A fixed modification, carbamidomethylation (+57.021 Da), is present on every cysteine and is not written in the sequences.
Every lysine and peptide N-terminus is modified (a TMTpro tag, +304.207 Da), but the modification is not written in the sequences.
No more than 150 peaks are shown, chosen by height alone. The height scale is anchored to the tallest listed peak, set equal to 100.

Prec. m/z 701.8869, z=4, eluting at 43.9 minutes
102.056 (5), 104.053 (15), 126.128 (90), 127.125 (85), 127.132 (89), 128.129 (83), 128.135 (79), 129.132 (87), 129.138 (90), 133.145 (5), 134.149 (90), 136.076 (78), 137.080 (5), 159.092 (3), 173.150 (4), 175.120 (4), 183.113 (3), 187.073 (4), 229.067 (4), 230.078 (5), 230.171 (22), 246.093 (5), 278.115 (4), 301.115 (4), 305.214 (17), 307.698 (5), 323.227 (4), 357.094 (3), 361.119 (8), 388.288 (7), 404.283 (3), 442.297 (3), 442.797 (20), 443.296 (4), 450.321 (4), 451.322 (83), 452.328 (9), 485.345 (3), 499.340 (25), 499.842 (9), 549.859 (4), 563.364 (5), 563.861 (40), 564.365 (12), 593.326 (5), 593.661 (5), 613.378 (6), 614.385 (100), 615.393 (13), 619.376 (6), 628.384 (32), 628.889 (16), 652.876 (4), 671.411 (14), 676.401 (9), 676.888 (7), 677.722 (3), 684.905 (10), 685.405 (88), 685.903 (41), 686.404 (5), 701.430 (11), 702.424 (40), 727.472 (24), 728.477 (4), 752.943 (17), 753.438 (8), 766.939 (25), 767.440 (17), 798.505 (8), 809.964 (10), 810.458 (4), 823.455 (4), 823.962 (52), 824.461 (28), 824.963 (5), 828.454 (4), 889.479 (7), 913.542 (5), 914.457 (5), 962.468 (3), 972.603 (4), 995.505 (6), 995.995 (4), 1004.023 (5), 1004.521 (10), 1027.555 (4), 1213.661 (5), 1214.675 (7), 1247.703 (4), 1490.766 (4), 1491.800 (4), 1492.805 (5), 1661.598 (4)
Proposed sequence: FKLEENYNMNDALYK
Estimated confidence: 99%
Mods: only the fixed ones | Molecular formula: C109[13C]21H201N23[15N]6O36S | Monoisotopic mass: 2803.5036 Da | Measured neutral mass: 2803.518 Da | Stretches of unproven order: F1-K2
Peak annotations:
102.056: Imm-E
104.053: Imm-M
126.128: tag reporter
127.125: tag reporter
127.132: tag reporter
128.129: tag reporter
128.135: tag reporter
129.132: tag reporter
129.138: tag reporter
133.145: tag reporter
134.149: tag reporter
136.076: Imm-Y
137.080: Imm-Y+i
187.073: internal-DA
230.078: internal-ND
246.093: internal-NM
278.115: internal-NY
301.115: internal-NDA
305.214: intact tag
307.698: y2(2+)
361.119: internal-MND
442.797: b2(2+)
443.296: b2(2+)+i
451.322: y1
452.328: y1+i
499.340: b3(2+)
499.842: b3(2+)+i
563.861: b4(2+)
564.365: b4(2+)+i
614.385: y2
615.393: y2+i
619.376: b5-H2O(2+)
628.384: b5(2+)
628.889: b5(2+)+i
676.401: b6-H2O(2+)
676.888: b6-NH3(2+)
685.405: b6(2+)
685.903: b6(2+)+i
686.404: b6(2+)+2i
727.472: y3
728.477: y3+i
766.939: b7(2+)
767.440: b7(2+)+i
798.505: y4
823.962: b8(2+)
824.461: b8(2+)+i
824.963: b8(2+)+2i
889.479: b9(2+)
913.542: y5
995.505: b11-NH3(2+)
1004.023: b11(2+)
1004.521: b11(2+)+i

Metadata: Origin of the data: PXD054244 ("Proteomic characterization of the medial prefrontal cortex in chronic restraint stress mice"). The sample originates from Mus musculus. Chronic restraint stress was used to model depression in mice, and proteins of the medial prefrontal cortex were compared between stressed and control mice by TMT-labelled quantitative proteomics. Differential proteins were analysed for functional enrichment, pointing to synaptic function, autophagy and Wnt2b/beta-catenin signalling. Sample details: material: medial prefrontal cortex. Enzyme: trypsin. The spectra were recorded on Orbitrap Fusion Lumos.